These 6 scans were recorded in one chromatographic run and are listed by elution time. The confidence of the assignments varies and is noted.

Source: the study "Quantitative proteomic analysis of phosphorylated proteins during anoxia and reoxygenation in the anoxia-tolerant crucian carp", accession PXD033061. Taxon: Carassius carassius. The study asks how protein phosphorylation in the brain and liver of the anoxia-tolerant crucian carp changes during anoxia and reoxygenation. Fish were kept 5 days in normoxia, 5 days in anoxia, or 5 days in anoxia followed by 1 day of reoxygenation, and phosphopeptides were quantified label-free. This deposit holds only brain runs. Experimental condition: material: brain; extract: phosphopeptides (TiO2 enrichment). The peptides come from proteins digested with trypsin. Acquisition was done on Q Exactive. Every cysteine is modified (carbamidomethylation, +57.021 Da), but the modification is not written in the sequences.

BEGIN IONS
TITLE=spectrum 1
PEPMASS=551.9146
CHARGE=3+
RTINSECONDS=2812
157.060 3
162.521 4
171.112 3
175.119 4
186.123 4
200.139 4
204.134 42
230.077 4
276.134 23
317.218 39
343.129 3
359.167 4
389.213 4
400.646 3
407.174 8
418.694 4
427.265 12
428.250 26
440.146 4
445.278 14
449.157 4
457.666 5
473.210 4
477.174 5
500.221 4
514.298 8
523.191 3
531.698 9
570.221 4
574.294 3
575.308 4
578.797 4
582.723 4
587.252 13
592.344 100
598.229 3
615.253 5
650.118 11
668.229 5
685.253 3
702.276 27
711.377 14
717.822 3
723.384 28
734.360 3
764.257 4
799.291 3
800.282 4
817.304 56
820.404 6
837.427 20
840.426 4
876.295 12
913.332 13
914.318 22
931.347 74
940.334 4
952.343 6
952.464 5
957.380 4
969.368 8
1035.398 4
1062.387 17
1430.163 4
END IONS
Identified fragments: y2+ +GK 204.134, y3+ +I 317.218, y4+ +Q 445.278, y5+ +F 592.344, y6+ +M 723.384, y7+ +N 837.427, b3+ +SDR 359.167, b4+ +N 473.210, b5+ +N 587.252, b6+ +D 702.276, b7+ +D 817.304, b8+ +N 931.347, b9+ +M 1062.387, b9++ 531.698, y2-H2O+ 186.123, y4-H2O+ 427.265, y4-NH3+ 428.250, y7-NH3+ 820.404, y12-NH3++ 717.822, b5-NH3+ 570.221, b6-NH3+ 685.253, b6-NH3++ 343.129, b7-H2O+ 799.291, b7-NH3+ 800.282, b7-NH3++ 400.646, b8-H2O+ 913.332, b8-NH3+ 914.318, b8-NH3++ 457.666, IG internal 171.112, ND internal 230.077, FQ internal 276.134, MFQ internal 407.174, DRNN internal 500.221
Interpretation: SDRNNDDNMFQIGK
Conf.: likely

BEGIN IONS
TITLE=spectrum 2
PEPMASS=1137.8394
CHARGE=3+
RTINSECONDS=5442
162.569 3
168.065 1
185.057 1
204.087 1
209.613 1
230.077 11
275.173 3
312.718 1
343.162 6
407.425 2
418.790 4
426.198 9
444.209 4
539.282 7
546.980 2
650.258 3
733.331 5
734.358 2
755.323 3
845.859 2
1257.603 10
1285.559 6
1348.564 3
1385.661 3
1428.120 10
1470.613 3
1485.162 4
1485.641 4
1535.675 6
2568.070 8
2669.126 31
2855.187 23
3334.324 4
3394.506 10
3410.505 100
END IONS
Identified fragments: y2+ +KQ 275.173, y6+ 733.331, y11+ 1257.603, y23+ 2568.070, y24+ +T 2669.126, y25+ +W 2855.187, y25++ 1428.120, b2+ +DN 230.077, b3+ +L 343.162, b4+ +T 444.209, b4-H2O+ 426.198, b5-H2O+ 539.282
Interpretation: DNLTLWTSDTQGDGEEQNKPALQDAEEEKQ, carrying a sodium ion in place of a proton (+21.982 Da) at an undetermined site
Conf.: toss-up

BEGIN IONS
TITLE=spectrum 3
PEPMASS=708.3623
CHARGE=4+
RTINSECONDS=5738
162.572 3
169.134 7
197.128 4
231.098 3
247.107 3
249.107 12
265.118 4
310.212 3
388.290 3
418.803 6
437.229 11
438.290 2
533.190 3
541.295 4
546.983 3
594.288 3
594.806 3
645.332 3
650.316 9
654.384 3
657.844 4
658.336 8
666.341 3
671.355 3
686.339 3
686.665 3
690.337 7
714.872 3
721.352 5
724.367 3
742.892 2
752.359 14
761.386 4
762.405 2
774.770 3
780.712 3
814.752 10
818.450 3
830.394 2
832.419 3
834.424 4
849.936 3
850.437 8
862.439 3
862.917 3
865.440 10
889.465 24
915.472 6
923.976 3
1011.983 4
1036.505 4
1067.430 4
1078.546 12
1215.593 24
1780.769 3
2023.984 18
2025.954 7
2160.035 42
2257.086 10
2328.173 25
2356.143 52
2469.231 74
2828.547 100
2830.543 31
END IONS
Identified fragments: y2+ +TE 249.107, y18++ 1078.546, b3+ +IWH 437.229, b13++ 834.424, b16++ +PEE 1011.983, b17+ +H 2160.035, b18+ +P 2257.086, b19+ +V 2356.143, b20+ +L 2469.231, y2-H2O+ 231.098, y12-H2O++ 658.336, PVL internal 310.212
Interpretation: IWHHTFYNELRVAPEEHPVLLTE
Conf.: very likely
Chemical formula: C132H192N34O36; Theoretical neutral mass: 2829.4238 Da; Error: -1.3 ppm; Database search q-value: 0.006

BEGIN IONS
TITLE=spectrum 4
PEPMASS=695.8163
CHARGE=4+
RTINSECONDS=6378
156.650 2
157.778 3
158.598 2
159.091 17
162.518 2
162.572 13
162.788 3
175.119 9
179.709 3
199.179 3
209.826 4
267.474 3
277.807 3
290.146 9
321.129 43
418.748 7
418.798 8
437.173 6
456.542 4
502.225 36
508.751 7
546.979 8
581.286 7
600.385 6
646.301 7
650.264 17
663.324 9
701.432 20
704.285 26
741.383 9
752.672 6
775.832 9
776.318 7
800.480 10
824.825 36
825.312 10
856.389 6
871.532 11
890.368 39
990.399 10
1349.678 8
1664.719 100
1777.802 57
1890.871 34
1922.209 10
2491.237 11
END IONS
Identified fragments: y1+ +R 175.119, y2+ +D 290.146, y4+ +PD 502.225, y6+ +SD 704.285, y7+ +W 890.368, b6+ 741.383, b10++ 581.286, b14+ 1664.719, b15+ +L 1777.802, b16+ +L 1890.871, y7-NH3++ 437.173, immonium W 159.091
Interpretation: DRLQEVPHEGPMCDLLWSDPDDR
Conf.: toss-up
Could also be: DRIQEVPHEGPMCDLLWSDPDDR, toss-up
Mass alone cannot separate the I and L versions.

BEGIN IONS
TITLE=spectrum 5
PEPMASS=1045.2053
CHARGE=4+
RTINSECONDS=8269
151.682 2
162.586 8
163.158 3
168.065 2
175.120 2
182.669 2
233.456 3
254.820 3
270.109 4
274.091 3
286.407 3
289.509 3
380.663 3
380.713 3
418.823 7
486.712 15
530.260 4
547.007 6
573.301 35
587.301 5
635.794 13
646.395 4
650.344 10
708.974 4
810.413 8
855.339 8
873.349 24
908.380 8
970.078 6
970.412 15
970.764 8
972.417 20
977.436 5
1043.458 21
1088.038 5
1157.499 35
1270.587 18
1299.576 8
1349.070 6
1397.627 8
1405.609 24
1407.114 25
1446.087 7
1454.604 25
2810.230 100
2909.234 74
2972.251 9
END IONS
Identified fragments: y1+ +R 175.120, y5+ 573.301, y8+ +PAS[Phospho] 908.380, y27++ 1454.604, y27+++ 970.078, b7+ 873.349, b8+ +V 972.417, b8++ 486.712, b9+ +A 1043.458, b10+ +N 1157.499, b11+ +L 1270.587, b11++ 635.794, y8-H3PO4+ 810.413, y25-H3PO4++ 1299.576, y27-H3PO4+ 2810.230, y27-H3PO4++ 1405.609, y27-NH3++ 1446.087, b7-H2O+ 855.339, b10-H3PO4++ 530.260, PN[Deamidated]G internal 270.109, y27+++ M+1 970.412
Interpretation: RLS[Phospho]DSSFVANLPN[Deamidated]GYMMDLQRPSSSSSSSSPAS[Phospho]PATER
Conf.: toss-up

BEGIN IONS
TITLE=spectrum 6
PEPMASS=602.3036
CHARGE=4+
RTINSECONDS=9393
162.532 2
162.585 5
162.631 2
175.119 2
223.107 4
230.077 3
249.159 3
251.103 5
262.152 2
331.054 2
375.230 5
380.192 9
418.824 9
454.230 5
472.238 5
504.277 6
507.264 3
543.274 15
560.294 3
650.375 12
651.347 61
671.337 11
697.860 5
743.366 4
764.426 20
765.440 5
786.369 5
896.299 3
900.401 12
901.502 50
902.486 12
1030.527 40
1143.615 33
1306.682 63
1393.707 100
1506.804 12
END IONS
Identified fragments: y1+ +R 175.119, y2+ +S 262.152, y3+ +I 375.230, y4+ +E 504.277, y5+ +F 651.347, y6+ +I 764.426, y7+ +H 901.502, y8+ +E 1030.527, y9+ +I 1143.615, y10+ +Y 1306.682, y11+ +S 1393.707, y12+ +L 1506.804, b4+ 472.238, b5+ +A 543.274, b6+ +Q 671.337, b7+ +D 786.369, b8+ +N 900.401, y8-NH3++ 507.264, b4-H2O+ 454.230, SY-CO internal 223.107, DN internal 230.077, SY internal 251.103, IEH internal 380.192
Interpretation: N[Deamidated]DKLAQDNLSYIEHIFEISR
Conf.: likely